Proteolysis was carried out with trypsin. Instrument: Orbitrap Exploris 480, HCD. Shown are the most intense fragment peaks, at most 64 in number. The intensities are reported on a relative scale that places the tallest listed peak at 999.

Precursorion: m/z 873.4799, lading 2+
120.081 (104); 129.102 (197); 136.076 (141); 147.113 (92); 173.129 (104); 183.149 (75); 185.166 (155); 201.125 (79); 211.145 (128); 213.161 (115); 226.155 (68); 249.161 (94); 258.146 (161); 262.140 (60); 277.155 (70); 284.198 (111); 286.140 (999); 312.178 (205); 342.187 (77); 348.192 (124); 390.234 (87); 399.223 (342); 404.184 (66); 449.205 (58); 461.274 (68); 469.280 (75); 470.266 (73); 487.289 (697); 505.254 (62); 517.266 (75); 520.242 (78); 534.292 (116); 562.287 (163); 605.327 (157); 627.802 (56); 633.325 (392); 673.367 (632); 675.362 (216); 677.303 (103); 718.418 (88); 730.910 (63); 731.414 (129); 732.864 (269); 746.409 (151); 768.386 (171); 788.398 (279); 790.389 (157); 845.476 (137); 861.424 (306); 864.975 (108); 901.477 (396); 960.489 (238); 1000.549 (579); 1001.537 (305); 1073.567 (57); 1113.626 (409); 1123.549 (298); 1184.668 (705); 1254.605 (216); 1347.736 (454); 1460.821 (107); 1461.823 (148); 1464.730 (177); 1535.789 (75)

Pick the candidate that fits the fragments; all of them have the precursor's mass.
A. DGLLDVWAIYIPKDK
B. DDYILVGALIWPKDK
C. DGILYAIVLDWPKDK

Answer C: DGILYAIVLDWPKDK. Matched ions (b and y): 9 for A, 7 for B and 19 for C.

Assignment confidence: almost certain, 99%
Peaks accounted for:
ion	m/z
y1-H2O	129.102
Imm-Y	136.076
y1	147.113
int IV-CO	185.166
int IV	213.161
int PK	226.155
int LY-CO	249.161
a3	258.146
y2	262.140
int LY	277.155
int GIL	284.198
b3	286.140
int LYA	348.192
y3	390.234
b4	399.223
int ILYA	461.274
y4-H2O	469.280
y4-NH3	470.266
y4	487.289
a5	534.292
b5	562.287
a6	605.327
b6	633.325
y5	673.367
a7	718.418
y12++	730.910
b7	746.409
y6	788.398
b8	845.476
y7	901.477
y8	1000.549
y9	1113.626
y10	1184.668
y11	1347.736
y12	1460.821
y12 isotope	1461.823